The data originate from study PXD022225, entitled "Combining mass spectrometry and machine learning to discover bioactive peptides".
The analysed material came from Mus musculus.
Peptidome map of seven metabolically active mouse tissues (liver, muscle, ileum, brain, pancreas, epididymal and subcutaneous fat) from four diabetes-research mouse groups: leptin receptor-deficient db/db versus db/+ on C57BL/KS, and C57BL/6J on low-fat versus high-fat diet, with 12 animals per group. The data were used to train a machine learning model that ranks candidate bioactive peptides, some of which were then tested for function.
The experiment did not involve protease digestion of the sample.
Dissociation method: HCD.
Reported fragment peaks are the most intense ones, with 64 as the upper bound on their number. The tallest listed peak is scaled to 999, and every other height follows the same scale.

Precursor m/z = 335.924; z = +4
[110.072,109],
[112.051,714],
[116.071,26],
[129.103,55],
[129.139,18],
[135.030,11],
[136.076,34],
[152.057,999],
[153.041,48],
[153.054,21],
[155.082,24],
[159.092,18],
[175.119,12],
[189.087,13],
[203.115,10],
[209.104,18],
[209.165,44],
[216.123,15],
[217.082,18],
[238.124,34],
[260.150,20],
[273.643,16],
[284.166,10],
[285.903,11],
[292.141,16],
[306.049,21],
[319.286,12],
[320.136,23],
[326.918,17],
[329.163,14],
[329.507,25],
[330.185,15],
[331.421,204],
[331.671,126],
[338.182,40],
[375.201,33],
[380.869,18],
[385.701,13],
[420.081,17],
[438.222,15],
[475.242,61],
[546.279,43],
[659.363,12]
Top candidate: EAHKSEIAHRY
Estimated confidence: 99%
Modifications: none
Molecular formula: C58H89N19O18
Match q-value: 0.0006
Protein: Albumin (Alb, P07724)
Neutral mass: 1339.667 Da
Order taken from the database: E1-A2, H3-K4, S5-E6, R10-Y11
Fragment assignments: 110.07 H immonium; 136.08 Y immonium; 238.12 y3^2+; 273.64 y4^2+; 285.90 y9^4+; 320.14 b3-H2O; 330.19 y5^2+; 331.42 precursor-H2O^4+; 331.67 precursor-H2O^4+ M+1; 338.18 y2; 380.87 y9^3+; 385.70 y6-H2O^2+; 438.22 y7^2+; 475.24 y3; 546.28 y4; 659.36 y5